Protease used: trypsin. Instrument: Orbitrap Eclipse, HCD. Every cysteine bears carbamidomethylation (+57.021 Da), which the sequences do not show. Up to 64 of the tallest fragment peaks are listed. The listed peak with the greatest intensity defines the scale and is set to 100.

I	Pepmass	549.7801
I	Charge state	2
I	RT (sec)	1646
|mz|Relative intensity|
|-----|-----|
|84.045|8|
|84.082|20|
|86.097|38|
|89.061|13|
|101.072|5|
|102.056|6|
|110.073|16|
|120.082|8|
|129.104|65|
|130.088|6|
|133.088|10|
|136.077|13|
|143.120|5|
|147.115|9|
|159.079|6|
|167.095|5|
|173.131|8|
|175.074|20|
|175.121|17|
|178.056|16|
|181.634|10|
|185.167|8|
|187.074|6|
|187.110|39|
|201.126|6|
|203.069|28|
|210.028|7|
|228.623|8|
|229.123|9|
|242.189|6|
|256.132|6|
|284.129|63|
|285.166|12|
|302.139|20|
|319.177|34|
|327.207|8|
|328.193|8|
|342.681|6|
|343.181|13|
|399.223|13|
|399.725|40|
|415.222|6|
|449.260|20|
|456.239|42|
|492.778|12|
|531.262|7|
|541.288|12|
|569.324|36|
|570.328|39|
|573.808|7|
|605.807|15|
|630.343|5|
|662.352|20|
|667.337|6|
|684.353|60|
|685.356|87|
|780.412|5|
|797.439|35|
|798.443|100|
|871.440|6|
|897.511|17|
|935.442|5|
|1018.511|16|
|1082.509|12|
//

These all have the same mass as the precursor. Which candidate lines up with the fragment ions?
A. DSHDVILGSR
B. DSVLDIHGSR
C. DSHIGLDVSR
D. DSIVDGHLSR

Choose B, DSVLDIHGSR. Matching the b and y ions to the spectrum gives 3 for A, 12 for B, 2 for C and 7 for D.

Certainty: high, 99%
Peak annotations: y1 at 175.121; y3 at 319.177; y4 at 456.239; y5 at 569.324; y5(2+) at 285.166; y6 at 684.353; y6(2+) at 342.681; y7 at 797.439; y7(2+) at 399.223; b2 at 203.069; b3 at 302.139; b4 at 415.222; y7-17 at 780.412; b3-18 at 284.129; a2 at 175.074; int VLD at 328.193; imm(L/I) at 86.097; imm(H) at 110.073